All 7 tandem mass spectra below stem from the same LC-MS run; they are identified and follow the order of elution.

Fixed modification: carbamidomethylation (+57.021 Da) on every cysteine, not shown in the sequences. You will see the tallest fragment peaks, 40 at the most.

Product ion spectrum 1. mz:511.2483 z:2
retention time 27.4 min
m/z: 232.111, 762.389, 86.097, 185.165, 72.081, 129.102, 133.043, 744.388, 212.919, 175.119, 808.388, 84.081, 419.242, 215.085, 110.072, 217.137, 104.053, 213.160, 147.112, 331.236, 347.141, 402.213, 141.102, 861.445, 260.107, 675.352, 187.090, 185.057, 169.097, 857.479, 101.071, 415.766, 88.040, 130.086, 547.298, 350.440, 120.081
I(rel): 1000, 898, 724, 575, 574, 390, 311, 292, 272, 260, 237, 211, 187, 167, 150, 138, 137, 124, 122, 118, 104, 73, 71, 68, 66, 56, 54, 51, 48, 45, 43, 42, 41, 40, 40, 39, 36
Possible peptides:
1) CVSQQPFR (prob. 0.99)
Mods: only the fixed ones; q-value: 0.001; Taxon: Dreissena polymorpha
Fragment matches:
m/z 175.119: y(1)
m/z 419.242: y(3)
m/z 547.298: y(4)
m/z 675.352: y(5)
m/z 762.389: y(6)
m/z 861.445: y(7)
m/z 260.107: b(2)
m/z 347.141: b(3)
m/z 402.213: y(3)-NH3
m/z 744.388: y(6)-H2O
m/z 133.043: a(1)
m/z 232.111: a(2)
m/z 72.081: imm. V
m/z 101.071: imm. Q
m/z 120.081: imm. F

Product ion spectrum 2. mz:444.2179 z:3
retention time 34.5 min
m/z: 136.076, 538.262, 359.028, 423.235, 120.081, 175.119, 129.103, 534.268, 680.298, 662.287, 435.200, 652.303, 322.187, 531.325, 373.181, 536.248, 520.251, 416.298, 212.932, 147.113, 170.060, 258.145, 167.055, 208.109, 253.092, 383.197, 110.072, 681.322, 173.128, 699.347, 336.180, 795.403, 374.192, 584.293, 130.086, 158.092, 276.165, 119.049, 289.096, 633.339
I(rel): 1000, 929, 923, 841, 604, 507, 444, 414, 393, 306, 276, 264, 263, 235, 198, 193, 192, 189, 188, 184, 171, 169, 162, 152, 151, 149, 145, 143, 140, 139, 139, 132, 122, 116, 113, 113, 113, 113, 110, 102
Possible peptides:
1) YTRDGSLDTFR (prob. 0.99)
Mods: none; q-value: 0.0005; Taxon: Dreissena polymorpha
Fragment matches:
m/z 175.119: y(1)
m/z 322.187: y(2)
m/z 423.235: y(3)
m/z 538.262: y(4)
m/z 795.403: y(7)
m/z 584.293: y(10)^2
m/z 536.248: b(4)
m/z 680.298: b(6)
m/z 158.092: y(1)-NH3
m/z 520.251: y(4)-H2O
m/z 633.339: y(5)-H2O
m/z 662.287: b(6)-H2O
m/z 652.303: a(6)
m/z 258.145: int(GSL)
m/z 373.181: int(TRD)
m/z 120.081: imm. F
m/z 136.076: imm. Y

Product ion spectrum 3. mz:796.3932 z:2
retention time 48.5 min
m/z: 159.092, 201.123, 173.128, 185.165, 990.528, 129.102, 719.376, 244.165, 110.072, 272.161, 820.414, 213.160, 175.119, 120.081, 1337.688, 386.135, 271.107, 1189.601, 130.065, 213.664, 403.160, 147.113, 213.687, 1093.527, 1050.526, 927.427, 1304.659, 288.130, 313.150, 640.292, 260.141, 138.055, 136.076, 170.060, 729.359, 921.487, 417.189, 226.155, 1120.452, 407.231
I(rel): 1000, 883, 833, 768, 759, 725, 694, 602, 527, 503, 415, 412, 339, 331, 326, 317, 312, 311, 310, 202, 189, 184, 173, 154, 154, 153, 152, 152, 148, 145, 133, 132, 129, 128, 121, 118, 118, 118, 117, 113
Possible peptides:
1) WTDAQGITPNTYPK (prob. 0.99)
Mods: none; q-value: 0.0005; Taxon: Dreissena polymorpha
Fragment matches:
m/z 147.113: y(1)
m/z 244.165: y(2)
m/z 407.231: y(3)
m/z 719.376: y(6)
m/z 820.414: y(7)
m/z 990.528: y(9)
m/z 1189.601: y(11)
m/z 1304.659: y(12)
m/z 288.130: b(2)
m/z 403.160: b(3)
m/z 129.102: y(1)-H2O
m/z 226.155: y(2)-H2O
m/z 260.141: a(2)
m/z 272.161: int(GIT)
m/z 313.150: int(TPN)
m/z 136.076: imm. Y
m/z 159.092: imm. W

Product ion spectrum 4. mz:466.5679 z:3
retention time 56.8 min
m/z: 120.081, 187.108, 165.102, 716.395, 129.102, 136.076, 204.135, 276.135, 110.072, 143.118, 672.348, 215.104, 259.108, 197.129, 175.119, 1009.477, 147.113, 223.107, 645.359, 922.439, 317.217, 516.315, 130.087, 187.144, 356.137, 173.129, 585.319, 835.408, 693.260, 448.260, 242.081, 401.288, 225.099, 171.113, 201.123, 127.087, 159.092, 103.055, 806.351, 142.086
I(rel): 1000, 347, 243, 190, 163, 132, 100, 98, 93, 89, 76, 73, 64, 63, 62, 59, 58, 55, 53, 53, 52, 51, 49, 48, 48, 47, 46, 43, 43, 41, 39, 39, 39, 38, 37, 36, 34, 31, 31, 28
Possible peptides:
1) FQLSSYSHMLGK (prob. 0.99)
Mods: none; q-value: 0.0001; Taxon: Dreissena polymorpha
Fragment matches:
m/z 147.113: y(1)
m/z 204.135: y(2)
m/z 317.217: y(3)
m/z 448.260: y(4)
m/z 585.319: y(5)
m/z 672.348: y(6)
m/z 835.408: y(7)
m/z 922.439: y(8)
m/z 1009.477: y(9)
m/z 276.135: b(2)
m/z 129.102: y(1)-H2O
m/z 130.087: y(1)-NH3
m/z 187.108: y(2)-NH3
m/z 259.108: b(2)-NH3
m/z 143.118: int(LG-CO)
m/z 171.113: int(LG)
m/z 173.129: int(LS-CO)
m/z 201.123: int(LS)
m/z 225.099: int(SH)
m/z 356.137: int(SHM)
m/z 110.072: imm. H
m/z 120.081: imm. F
m/z 136.076: imm. Y

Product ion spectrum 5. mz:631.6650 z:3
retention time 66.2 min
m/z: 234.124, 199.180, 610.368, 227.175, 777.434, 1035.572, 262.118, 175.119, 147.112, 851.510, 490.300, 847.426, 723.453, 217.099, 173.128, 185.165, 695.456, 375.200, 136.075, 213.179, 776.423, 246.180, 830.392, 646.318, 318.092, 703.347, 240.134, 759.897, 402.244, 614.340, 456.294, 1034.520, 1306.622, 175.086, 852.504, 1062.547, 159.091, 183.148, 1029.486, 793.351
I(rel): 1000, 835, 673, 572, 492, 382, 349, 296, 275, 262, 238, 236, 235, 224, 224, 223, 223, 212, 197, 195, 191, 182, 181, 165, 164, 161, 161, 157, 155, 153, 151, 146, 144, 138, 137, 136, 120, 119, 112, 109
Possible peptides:
1) NFILVDEGQNKNQFVK (prob. 0.90)
Mods: none; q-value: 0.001; Taxon: Dreissena polymorpha
Fragment matches:
m/z 147.112: y(1)
m/z 246.180: y(2)
m/z 1306.622: y(11)
m/z 703.347: y(12)^2
m/z 759.897: y(13)^2
m/z 262.118: b(2)
m/z 375.200: b(3)
m/z 234.124: a(2)

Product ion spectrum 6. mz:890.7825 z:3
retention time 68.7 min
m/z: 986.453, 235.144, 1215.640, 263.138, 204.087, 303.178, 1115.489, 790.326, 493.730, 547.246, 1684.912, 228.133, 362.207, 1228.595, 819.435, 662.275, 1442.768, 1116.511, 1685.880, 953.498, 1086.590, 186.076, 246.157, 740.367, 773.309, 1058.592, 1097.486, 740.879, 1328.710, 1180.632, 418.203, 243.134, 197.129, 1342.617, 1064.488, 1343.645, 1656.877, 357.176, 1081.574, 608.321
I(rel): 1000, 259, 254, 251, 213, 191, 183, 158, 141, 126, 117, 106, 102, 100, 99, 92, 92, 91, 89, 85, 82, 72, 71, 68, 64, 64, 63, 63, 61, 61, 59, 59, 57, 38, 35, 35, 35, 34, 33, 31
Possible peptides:
1) VYVVDRSPGLELNLEPVQDEDAGR (prob. 0.99)
Mods: none; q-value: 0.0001; Taxon: Dreissena polymorpha
Fragment matches:
m/z 303.178: y(3)
m/z 418.203: y(4)
m/z 547.246: y(5)
m/z 662.275: y(6)
m/z 790.326: y(7)
m/z 986.453: y(9)
m/z 493.730: y(9)^2
m/z 1115.489: y(10)
m/z 1228.595: y(11)
m/z 1342.617: y(12)
m/z 263.138: b(2)
m/z 362.207: b(3)
m/z 819.435: b(7)
m/z 1086.590: b(10)
m/z 1215.640: b(11)
m/z 608.321: b(11)^2
m/z 1328.710: b(12)
m/z 1442.768: b(13)
m/z 1684.912: b(15)
m/z 773.309: y(7)-NH3
m/z 1097.486: y(10)-H2O
m/z 235.144: a(2)
m/z 1058.592: a(10)
m/z 197.129: int(PV)
m/z 228.133: int(LN)
m/z 243.134: int(LE)
m/z 357.176: int(ELN)

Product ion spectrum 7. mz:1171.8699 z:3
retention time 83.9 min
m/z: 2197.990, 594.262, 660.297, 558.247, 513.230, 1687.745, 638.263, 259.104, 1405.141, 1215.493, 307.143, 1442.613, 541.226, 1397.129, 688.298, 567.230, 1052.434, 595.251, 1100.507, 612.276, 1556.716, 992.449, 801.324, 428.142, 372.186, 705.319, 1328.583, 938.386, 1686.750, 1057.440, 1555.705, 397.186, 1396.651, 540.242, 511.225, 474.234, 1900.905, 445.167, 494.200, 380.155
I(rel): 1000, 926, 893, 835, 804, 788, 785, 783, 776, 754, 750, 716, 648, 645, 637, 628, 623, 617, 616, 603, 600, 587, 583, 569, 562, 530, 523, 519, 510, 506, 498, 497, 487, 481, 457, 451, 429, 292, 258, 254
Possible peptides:
1) ADSGNLFPGNQNTPAETIMLNLYNHYAMECK (prob. 0.99)
Mods: only the fixed ones; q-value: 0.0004; Taxon: Dreissena polymorpha
Fragment matches:
m/z 307.143: y(2)
m/z 567.230: y(4)
m/z 638.263: y(5)
m/z 801.324: y(6)
m/z 938.386: y(7)
m/z 1052.434: y(8)
m/z 1215.493: y(9)
m/z 1328.583: y(10)
m/z 1442.613: y(11)
m/z 1555.705: y(12)
m/z 1686.750: y(13)
m/z 1900.905: y(15)
m/z 2197.990: y(18)
m/z 1405.141: y(24)^2
m/z 445.167: b(5)
m/z 558.247: b(6)
m/z 705.319: b(7)
m/z 1396.651: y(24)-NH3^2
m/z 428.142: b(5)-NH3
m/z 540.242: b(6)-H2O
m/z 541.226: b(6)-NH3
m/z 688.298: b(7)-NH3
m/z 259.104: int(SGN)
m/z 372.186: int(SGNL)
m/z 397.186: int(PGNQ)
m/z 511.225: int(PGNQN)
m/z 612.276: int(PGNQNT)
m/z 1556.716: y(12) isotope
m/z 1687.745: y(13) isotope

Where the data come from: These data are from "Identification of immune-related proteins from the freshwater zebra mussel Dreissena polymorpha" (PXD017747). The sample is from Dreissena polymorpha. Hemolymph centrifuged into hemocytes (Tri-reagent extraction) and plasma (acetone precipitation); short SDS-PAGE migration, single band, trypsin digestion; nanoLC C18 90 min gradient, Q Exactive HF data-dependent Top20, spectral counting. The proteins underwent trypsin digestion. Acquired on Q Exactive HF.